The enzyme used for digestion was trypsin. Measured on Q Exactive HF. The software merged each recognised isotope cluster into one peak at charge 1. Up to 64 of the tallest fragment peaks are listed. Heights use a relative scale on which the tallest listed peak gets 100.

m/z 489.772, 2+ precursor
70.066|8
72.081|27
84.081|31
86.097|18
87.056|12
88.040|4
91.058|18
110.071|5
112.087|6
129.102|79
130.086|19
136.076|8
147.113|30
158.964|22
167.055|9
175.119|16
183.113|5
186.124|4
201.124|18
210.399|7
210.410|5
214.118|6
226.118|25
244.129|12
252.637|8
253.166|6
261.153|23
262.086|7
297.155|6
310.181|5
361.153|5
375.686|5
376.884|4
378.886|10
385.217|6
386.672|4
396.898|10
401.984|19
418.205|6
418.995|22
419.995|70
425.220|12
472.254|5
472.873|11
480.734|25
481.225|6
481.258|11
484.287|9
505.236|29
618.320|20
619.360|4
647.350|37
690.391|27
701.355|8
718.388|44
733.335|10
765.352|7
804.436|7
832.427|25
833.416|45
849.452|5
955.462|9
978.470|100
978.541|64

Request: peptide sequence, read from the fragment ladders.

Precursor at m/z 489.772 and 2+, hence neutral mass 977.529 Da.

Series: b; read from: N-terminus; start: a proton (1.007):
b(n) 385.217: +384.210 = an unassigned stretch
b(n) 484.287: +99.070 = V
b(n) 647.350: +163.063 = Y
b(n) 718.388: +71.038 = A
b(n) 832.427: +114.039 = N
From the final b ion to the whole peptide (MH+ minus water): 128.10 = K

That gives [gap 384.210]VYANK; these steps do not settle the rest.

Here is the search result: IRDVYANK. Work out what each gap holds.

Gap 384.210 -> IRD (384.212)
The peptide's calculated mass is 977.529 Da.

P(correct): 99%
Interpreted peaks:
147.113 y1
261.153 y2
385.217 b3
484.287 b4
647.350 b5
718.388 b6
832.427 b7
129.102 y1-H2O
130.086 y1-NH3
244.129 y2-NH3
253.166 b2-NH3
701.355 b6-NH3
690.391 a6
804.436 a7
481.258 prec-NH3(2+)
978.541 prec
72.081 Imm-V
84.081 Imm-K-NH3
86.097 Imm-L/I
87.056 Imm-N
88.040 Imm-D
112.087 Imm-R-NH3
136.076 Imm-Y